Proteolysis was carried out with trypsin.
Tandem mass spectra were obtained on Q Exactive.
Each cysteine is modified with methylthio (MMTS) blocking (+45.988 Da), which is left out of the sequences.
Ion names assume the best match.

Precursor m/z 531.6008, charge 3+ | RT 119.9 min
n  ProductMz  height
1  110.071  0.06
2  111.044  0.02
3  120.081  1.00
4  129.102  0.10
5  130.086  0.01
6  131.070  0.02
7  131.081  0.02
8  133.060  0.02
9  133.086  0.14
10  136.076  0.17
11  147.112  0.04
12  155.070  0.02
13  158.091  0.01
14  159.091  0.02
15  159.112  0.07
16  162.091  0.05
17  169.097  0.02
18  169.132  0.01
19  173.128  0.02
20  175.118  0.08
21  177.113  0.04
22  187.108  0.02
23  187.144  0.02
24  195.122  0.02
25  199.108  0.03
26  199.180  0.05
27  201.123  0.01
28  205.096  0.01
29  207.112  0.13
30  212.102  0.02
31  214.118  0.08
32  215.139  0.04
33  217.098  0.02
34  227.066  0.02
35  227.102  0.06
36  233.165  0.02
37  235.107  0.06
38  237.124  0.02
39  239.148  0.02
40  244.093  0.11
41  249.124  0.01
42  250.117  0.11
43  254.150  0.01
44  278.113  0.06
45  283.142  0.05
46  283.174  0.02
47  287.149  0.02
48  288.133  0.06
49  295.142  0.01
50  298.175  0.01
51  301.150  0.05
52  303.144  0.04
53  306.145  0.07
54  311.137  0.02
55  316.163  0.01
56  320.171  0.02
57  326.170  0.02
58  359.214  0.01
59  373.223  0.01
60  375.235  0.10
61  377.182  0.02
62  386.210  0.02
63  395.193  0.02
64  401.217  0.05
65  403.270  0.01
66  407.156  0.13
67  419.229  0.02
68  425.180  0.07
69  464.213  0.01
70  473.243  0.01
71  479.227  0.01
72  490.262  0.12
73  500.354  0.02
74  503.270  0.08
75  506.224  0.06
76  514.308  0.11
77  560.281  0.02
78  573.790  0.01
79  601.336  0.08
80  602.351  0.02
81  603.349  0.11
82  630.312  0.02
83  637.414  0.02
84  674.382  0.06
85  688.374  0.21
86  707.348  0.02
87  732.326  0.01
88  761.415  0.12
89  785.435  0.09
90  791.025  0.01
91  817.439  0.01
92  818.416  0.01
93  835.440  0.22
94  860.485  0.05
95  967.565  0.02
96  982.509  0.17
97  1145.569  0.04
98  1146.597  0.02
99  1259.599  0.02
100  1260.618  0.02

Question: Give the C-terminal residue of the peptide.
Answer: The residue is lysine (K).

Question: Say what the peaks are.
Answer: 120.081 imm F | 129.102 y1-18 | 130.086 y1-17 | 136.076 imm Y | 147.112 y1 | 159.112 internal-SV-28 | 169.097 internal-SV-18 | 187.108 internal-SV | 207.112 a2 | 212.102 internal-PN | 214.118 internal-VN | 217.098 b2-18 | 235.107 b2 | 250.117 internal-NY-28 | 278.113 internal-NY | 283.142 internal-YF-28 | 295.142 internal-FF | 301.150 internal-SVN | 311.137 internal-YF | 316.163 b3-18 | 377.182 internal-VNY | 425.180 internal-NYF | 464.213 internal-SVNY | 514.308 y4 | 601.336 y5 | 630.312 y10^2 | 688.374 y6 | 818.416 y7-17 | 835.440 y7 | 982.509 y8 | 1145.569 y9

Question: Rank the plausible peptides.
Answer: FSVNYFFSSPNRK - 99%